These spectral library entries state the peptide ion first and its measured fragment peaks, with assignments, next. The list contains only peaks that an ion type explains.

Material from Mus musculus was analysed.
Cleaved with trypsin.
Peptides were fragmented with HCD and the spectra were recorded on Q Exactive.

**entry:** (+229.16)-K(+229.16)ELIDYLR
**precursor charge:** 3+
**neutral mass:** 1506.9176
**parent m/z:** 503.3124
- (102.055,2) "imm(E)"
- (112.087,6) "imm(R-NH3)"
- (136.075,29) "imm(Y)"
- (158.092,13) "y1-NH3"
- (175.119,61) "y1"
- (230.170,37) "tag ion"
- (249.159,5) "int. YL-CO"
- (251.102,4) "int. DY-CO"
- (271.176,7) "y2-NH3"
- (277.154,3) "int. YL"
- (279.097,2) "int. DY"
- (288.202,4) "y2"
- (294.217,5) "b1++"
- (358.738,25) "b2++"
- (415.280,19) "b3++"
- (434.237,3) "y3-NH3"
- (451.265,42) "y3"
- (471.822,6) "b4++"
- (520.330,4) "b5-H2O++"
- (529.336,100) "b5++"
- (566.291,5) "y4"
- (610.867,11) "b6++"
- (679.376,4) "y5"
- (792.459,5) "y6"
- (921.502,5) "y7"
- (1057.663,4) "b5"
Match probability: 0.99

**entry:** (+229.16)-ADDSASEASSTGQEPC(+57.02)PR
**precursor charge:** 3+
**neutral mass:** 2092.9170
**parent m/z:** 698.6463
- (101.071,7) "imm(Q)"
- (102.055,61) "imm(E)"
- (141.066,9) "int. SA-H2O"
- (159.076,10) "int. SA"
- (171.076,10) "int. ST-H2O"
- (175.119,11) "y1"
- (189.087,9) "int. ST"
- (199.071,27) "int. SE-H2O"
- (217.081,21) "int. SE"
- (230.170,14) "tag ion"
- (255.145,25) "y2-NH3"
- (258.090,17) "int. PC(+57.02)"
- (272.171,22) "y2"
- (416.233,10) "b2"
- (512.227,15) "y4-NH3"
- (529.254,100) "y4"
- (531.260,34) "b3"
- (600.281,13) "b4-H2O"
- (618.292,33) "b4"
- (640.285,7) "y5-H2O"
- (658.296,22) "y5"
- (689.329,57) "b5"
- (748.363,6) "a6"
- (758.350,55) "b6-H2O"
- (776.360,33) "b6"
- (786.355,12) "y6"
- (843.375,44) "y7"
- (877.409,8) "a7"
- (887.392,8) "b7-H2O"
- (905.402,41) "b7"
- (944.421,21) "y8"
- (976.440,16) "b8"
- (1031.455,20) "y9"
- (1118.487,17) "y10"
- (1189.522,7) "y11"
Match probability: 0.99

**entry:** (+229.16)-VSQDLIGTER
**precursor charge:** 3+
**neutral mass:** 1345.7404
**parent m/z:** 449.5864
- (101.071,4) "imm(Q)"
- (102.055,6) "imm(E)"
- (112.087,4) "imm(R-NH3)"
- (141.066,5) "int. GT-H2O"
- (158.092,8) "y1-NH3"
- (159.076,3) "int. GT"
- (175.119,40) "y1"
- (230.170,28) "tag ion"
- (231.097,3) "int. TE"
- (287.135,6) "y2-NH3"
- (301.243,8) "a1"
- (304.161,3) "y2"
- (329.238,21) "b1"
- (398.260,4) "b2-H2O"
- (405.209,4) "y3"
- (416.270,13) "b2"
- (444.220,6) "y4-H2O"
- (445.203,6) "y4-NH3"
- (462.230,63) "y4"
- (516.335,3) "a3"
- (526.318,2) "b3-H2O"
- (544.329,12) "b3"
- (558.287,2) "y5-NH3"
- (575.314,35) "y5"
- (642.329,6) "b4-NH3"
- (659.355,100) "b4"
- (688.397,3) "y6"
- (744.445,3) "a5"
- (772.441,11) "b5"
Match probability: 0.99

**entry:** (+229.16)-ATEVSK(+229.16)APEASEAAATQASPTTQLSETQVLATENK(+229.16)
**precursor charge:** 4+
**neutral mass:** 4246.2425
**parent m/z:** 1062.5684
- (199.107,18) "int. PT"
- (230.113,38) "int. TQ"
- (230.170,86) "tag ion"
- (376.275,47) "y1"
- (428.214,38) "int. PTTQ"
- (490.318,64) "y2"
- (573.349,26) "b7++"
- (619.360,35) "y3"
- (686.396,23) "b9++"
- (720.408,83) "y4"
- (721.914,19) "b10++"
- (791.444,100) "y5"
- (829.953,39) "b12++"
- (865.470,64) "b13++"
- (900.989,71) "b14++"
- (904.528,80) "y6"
- (936.507,73) "b15++"
- (978.025,25) "b16-H2O++"
- (987.032,44) "b16++"
- (1003.596,30) "y7"
- (1042.052,23) "b17-H2O++"
- (1051.063,45) "b17++"
- (1086.579,52) "b18++"
- (1121.089,28) "b19-H2O++"
- (1130.094,61) "b19++"
- (1232.700,17) "y9"
- (1448.771,20) "y11"
Match probability: 0.99